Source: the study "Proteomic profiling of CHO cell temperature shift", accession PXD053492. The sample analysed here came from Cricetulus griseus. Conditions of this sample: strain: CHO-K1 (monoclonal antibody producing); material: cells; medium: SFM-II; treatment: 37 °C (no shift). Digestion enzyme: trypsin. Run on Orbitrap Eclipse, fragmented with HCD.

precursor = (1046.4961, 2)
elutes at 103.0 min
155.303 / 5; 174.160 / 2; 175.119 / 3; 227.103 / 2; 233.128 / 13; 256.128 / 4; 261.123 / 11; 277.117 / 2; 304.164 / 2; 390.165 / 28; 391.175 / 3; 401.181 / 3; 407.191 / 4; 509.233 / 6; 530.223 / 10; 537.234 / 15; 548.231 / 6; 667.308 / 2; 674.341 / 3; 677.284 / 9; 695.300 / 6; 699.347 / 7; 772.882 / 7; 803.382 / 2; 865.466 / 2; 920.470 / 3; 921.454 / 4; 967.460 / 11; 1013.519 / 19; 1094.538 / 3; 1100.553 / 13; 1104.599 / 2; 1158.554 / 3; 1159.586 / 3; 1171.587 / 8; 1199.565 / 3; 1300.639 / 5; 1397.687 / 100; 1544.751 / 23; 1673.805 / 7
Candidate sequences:
#1 SAPYEFPEASPIEQLEER (0.99)
Modified residues: none | Monoisotopic mass: 2090.9797 Da | Precursor neutral mass: 2090.978 Da
Marked peaks:
1397.687: y(12)
390.165: int. PYE
1544.751: y(13)
1013.519: y(8)
537.234: int. PYEF
1100.553: y(9)
233.128: int. PY-CO
967.460: y(16)^2
261.123: int. PY
530.223: b(5)-H2O
677.284: b(6)-H2O
1171.587: y(10)
1673.805: y(14)
699.347: y(12)^2
772.882: y(13)^2
548.231: b(5)
695.300: b(6)
1300.639: y(11)
256.128: b(3)
674.341: y(5)
175.119: y(1)
401.181: b(4)-H2O
304.164: y(2)
667.308: a(6)
227.103: int. PE
803.382: y(6)
277.117: int. EF